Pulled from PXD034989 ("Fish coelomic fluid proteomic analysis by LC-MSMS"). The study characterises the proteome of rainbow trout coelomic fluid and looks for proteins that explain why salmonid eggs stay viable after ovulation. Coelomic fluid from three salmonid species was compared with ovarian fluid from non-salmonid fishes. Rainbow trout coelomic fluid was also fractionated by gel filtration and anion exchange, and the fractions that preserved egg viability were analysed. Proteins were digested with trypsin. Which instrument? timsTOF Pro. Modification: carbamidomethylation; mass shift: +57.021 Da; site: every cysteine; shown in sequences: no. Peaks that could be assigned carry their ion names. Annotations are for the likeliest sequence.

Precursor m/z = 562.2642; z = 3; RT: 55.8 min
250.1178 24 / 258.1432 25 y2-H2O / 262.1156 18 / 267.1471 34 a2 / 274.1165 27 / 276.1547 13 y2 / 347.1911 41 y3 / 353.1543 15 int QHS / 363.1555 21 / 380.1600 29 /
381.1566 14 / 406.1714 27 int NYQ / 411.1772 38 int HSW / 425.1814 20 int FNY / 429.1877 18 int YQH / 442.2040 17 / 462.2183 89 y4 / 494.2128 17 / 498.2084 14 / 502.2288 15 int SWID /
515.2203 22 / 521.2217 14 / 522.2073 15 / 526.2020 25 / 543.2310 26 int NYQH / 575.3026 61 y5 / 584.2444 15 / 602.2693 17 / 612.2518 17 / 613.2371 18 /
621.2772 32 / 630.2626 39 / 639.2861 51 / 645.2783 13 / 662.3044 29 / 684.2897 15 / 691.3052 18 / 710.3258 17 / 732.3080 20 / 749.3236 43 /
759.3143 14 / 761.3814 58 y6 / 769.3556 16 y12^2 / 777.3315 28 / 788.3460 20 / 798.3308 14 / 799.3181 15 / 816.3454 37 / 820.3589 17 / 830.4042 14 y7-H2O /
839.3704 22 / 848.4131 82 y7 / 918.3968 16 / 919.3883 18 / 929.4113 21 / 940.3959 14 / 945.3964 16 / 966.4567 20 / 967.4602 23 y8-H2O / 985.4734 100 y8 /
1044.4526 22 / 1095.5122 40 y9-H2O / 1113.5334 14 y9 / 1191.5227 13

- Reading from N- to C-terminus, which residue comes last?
  Lysine, symbol K.

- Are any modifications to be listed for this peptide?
  Negative.

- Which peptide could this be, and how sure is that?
  FFNYQHSWIDAEK
Certainty: secure

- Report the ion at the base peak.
  For m/z 985.4734, the assignment is y8: the last 8 residues (HSWIDAEK), charge 1+.

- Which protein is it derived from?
  C-type lectin domain-containing protein (A0A8C2JJP6, Cyprinus carpio), residues 56 to 68 (other genes whose proteins hold it: 5).

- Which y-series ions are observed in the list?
  y2, y3, y4, y5, y6, y7, y8, y9 and y12.

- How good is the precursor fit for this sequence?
  With a calculated m/z of 562.2633, the error comes to +1.5 ppm.